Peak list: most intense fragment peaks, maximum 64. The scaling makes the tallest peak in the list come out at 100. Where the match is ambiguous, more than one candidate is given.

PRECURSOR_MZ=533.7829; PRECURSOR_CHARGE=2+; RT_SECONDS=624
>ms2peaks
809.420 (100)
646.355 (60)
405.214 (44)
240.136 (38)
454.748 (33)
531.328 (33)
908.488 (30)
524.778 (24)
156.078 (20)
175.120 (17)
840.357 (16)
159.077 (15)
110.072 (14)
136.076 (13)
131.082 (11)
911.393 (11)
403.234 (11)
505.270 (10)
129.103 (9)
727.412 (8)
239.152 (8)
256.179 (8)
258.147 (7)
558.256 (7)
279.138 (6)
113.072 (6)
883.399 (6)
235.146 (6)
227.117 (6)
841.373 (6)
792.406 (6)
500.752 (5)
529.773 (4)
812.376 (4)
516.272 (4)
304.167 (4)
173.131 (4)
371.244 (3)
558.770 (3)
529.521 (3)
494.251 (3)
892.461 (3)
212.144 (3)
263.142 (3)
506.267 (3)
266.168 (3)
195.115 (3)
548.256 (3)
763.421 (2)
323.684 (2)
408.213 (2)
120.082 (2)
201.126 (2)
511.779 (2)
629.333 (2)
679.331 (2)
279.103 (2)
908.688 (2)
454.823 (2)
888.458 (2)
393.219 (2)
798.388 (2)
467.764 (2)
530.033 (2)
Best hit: GTVYDKVER 99%
Elemental formula: C46H75N13O16
Theoretical neutral mass: 1065.5455 Da
Mass error: +5.4 ppm
Matched intensity: 69%
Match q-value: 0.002
Peptide ends: one end was not made by the enzyme
Stretches of unproven order: V7-E8
Fragment assignments:
ion	m/z
a2	131.082
immonium Y	136.076
b2	159.077
internal TV-CO	173.131
y1	175.120
internal TV	201.126
internal VY-CO	235.146
b3-H2O	240.136
b3	258.147
internal VY	263.142
y4^2	266.168
y5^2	323.684
y3	403.234
y6^2	405.214
y7^2	454.748
y8^2	505.270
internal VYDK	506.267
prec-H2O^2	524.778
y4	531.328
y5-NH3	629.333
y5	646.355
y6	809.420
y7	908.488

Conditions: The material is from Desulfofundulus sp. TPOSR. Recorded for this sample: strain: TPOSR (DSM 110707); genome: GCF_011393055.1; material: cells; time: mid-exponential phase. Cleaved with trypsin. Acquired on Orbitrap Exploris 480 with HCD.